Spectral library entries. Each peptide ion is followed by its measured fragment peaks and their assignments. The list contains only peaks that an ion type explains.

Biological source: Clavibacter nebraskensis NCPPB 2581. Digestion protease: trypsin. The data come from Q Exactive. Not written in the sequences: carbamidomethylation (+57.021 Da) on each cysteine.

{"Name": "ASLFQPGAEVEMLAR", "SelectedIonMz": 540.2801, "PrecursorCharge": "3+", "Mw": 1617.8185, "peak_list": [[175.118,2.0,"y(1)"],[246.155,3.0,"y(2)"],[254.148,7.1,"b(3)-H2O"],[272.159,2.7,"b(3)"],[276.135,3.5,"internal FQ"],[355.160,8.3,"internal PGAE"],[359.239,8.1,"y(3)"],[490.282,25.9,"y(4)"],[619.317,100.0,"y(5)"],[718.395,49.8,"y(6)"],[975.491,32.3,"y(9)"]]}
Match probability: 0.99

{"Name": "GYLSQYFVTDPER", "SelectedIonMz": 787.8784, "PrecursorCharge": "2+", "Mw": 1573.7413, "peak_list": [[136.076,1.1,"imm. Y"],[175.119,1.6,"y(1)"],[193.097,3.2,"a(2)"],[216.097,1.8,"internal SQ"],[221.092,4.3,"b(2)"],[334.177,2.4,"b(3)"],[384.192,2.4,"y(3)-NH3"],[401.214,38.1,"y(3)"],[421.211,1.4,"b(4)"],[516.244,6.2,"y(4)"],[617.287,15.6,"y(5)"],[716.359,27.9,"y(6)"],[863.424,68.7,"y(7)"],[1026.488,100.0,"y(8)"],[1137.513,6.8,"y(9)-NH3"],[1154.549,18.3,"y(9)"],[1241.579,77.2,"y(10)"]]}
Match probability: 0.99